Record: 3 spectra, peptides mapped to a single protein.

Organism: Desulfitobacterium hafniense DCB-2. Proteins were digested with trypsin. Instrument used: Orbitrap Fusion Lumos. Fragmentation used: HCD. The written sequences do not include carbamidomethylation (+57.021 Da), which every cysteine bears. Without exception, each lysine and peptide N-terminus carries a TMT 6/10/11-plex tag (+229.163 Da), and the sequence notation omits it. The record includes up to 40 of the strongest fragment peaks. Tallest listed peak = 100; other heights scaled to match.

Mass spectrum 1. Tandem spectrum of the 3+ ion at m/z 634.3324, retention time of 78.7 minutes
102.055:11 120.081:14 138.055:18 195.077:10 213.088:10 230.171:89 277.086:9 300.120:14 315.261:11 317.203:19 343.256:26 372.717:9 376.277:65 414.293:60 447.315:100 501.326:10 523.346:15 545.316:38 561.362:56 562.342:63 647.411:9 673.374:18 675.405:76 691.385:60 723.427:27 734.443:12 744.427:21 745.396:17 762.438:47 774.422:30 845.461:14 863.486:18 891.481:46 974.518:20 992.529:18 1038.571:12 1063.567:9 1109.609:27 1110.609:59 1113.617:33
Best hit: LAFNSETAM[+15.9949]EDAK [confident, 99%]
Annotation: 102.055 imm E, 120.081 imm F, 230.171 tag ion, 277.086 internal M[+15.9949]E, 315.261 a1, 343.256 b1, 376.277 y1, 414.293 b2, 447.315 y2, 545.316 y3-NH3, 561.362 b3, 562.342 y3, 647.411 a4, 673.374 y4-H2O, 675.405 b4, 691.385 y4, 734.443 a5, 744.427 b5-H2O, 762.438 b5, 774.422 y5-CH4SO, 845.461 y6-CH4SO, 863.486 a6, 891.481 b6, 974.518 b7-H2O, 992.529 b7, 1063.567 b8

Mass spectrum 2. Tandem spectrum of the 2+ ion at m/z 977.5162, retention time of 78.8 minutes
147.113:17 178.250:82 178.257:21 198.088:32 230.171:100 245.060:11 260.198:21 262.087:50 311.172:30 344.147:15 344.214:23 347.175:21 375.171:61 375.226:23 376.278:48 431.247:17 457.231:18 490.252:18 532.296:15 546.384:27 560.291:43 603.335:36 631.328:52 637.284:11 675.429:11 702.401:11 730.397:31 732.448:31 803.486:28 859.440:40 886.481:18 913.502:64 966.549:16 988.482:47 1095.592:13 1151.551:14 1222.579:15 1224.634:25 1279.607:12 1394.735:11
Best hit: NSEAVEEYAGEGLK [confident, 99%]
Annotation: 230.171 tag ion, 344.214 b1, 376.278 y1, 431.247 b2, 532.296 a3, 546.384 y3, 560.291 b3, 603.335 a4, 631.328 b4, 675.429 y4, 702.401 a5, 730.397 b5, 732.448 y5, 803.486 y6, 859.440 b6, 966.549 y7, 988.482 b7, 1095.592 y8, 1151.551 b8, 1222.579 b9, 1224.634 y9, 1279.607 b10, 1394.735 y11

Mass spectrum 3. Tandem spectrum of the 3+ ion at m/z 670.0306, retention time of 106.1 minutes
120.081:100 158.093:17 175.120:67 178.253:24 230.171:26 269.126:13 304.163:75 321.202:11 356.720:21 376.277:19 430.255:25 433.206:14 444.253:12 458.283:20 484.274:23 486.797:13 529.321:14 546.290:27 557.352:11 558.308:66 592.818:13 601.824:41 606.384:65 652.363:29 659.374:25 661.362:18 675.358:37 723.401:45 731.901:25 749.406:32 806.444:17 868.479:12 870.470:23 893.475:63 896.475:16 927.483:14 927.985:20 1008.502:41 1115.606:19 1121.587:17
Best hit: DRPAAFLDSFLIEQ[+0.9840]R [confident, 99%]
Annotation: 120.081 imm F, 158.093 y1-NH3, 175.120 y1, 230.171 tag ion, 304.163 y2, 433.206 y3, 444.253 b6^2+, 484.274 b2-NH3, 546.290 y4, 558.308 b8^2+, 592.818 b9-H2O^2+, 601.824 b9^2+, 652.363 b4-NH3, 659.374 y5, 675.358 b10^2+, 723.401 b5-NH3, 731.901 b11^2+, 806.444 y6, 870.470 b6-NH3, 893.475 y7, 1008.502 y8, 1115.606 b8, 1121.587 y9

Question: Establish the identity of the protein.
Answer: Carbon monoxide dehydrogenase (Dhaf_2798, B8FXA3).

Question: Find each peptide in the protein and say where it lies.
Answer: DRPAAFLDSFLIEQR (179-193), LAFNSETAMEDAK (385-397), NSEAVEEYAGEGLK (509-522).

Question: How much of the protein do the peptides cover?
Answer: 42 of 672 residues, which is 6%.